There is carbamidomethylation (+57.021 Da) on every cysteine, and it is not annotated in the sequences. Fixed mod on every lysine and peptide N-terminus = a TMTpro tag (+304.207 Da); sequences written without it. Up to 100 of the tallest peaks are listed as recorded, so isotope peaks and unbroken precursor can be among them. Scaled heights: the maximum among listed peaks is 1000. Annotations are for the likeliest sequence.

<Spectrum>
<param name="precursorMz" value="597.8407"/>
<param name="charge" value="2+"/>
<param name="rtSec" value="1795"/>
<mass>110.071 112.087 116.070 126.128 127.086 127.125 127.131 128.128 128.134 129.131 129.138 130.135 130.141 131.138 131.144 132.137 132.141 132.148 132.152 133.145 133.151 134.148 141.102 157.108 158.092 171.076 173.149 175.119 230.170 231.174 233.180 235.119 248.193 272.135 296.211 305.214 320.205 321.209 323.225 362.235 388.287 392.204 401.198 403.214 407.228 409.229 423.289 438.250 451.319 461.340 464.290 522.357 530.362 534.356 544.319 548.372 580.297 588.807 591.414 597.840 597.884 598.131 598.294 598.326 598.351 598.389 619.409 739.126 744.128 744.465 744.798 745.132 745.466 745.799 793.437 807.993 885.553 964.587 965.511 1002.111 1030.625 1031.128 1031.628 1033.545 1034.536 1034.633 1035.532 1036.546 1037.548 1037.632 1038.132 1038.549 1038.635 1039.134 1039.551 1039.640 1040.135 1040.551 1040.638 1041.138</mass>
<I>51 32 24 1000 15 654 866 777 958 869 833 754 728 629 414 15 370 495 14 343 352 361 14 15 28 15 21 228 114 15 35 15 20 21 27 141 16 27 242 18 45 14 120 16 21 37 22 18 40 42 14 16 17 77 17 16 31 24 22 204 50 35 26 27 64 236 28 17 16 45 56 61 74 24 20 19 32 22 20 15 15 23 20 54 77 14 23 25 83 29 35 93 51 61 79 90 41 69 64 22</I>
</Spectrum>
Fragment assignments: imm R-17 (112.09) | reporter (126.13) | reporter (127.13) | reporter (127.13) | reporter (128.13) | reporter (128.13) | reporter (129.13) | reporter (129.14) | reporter (130.14) | reporter (130.14) | reporter (131.14) | reporter (131.14) | reporter (132.14) | reporter (132.14) | reporter (132.15) | reporter (132.15) | reporter (133.15) | reporter (133.15) | reporter (134.15) | y1-18 (157.11) | y1-17 (158.09) | y1 (175.12) | y2-17 (272.14) | whole tag (305.21) | parent^2 (597.84) | b5 (793.44)
Peptide: TQTSALNR
ID confidence: very likely
Modifications: only the fixed ones; Theoretical neutral mass: 1193.6689 Da; Precursor mass error: -1.7 ppm; Explained intensity: 78%; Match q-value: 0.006; From protein: Rootletin (CROCC, Q5TZA2); Species: Homo sapiens; Residues whose order the peaks leave open: T1-A5, L6-N7

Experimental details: Sample origin: Homo sapiens. Proteins were cut into peptides with trypsin. These are HCD spectra acquired on Orbitrap Exploris 480.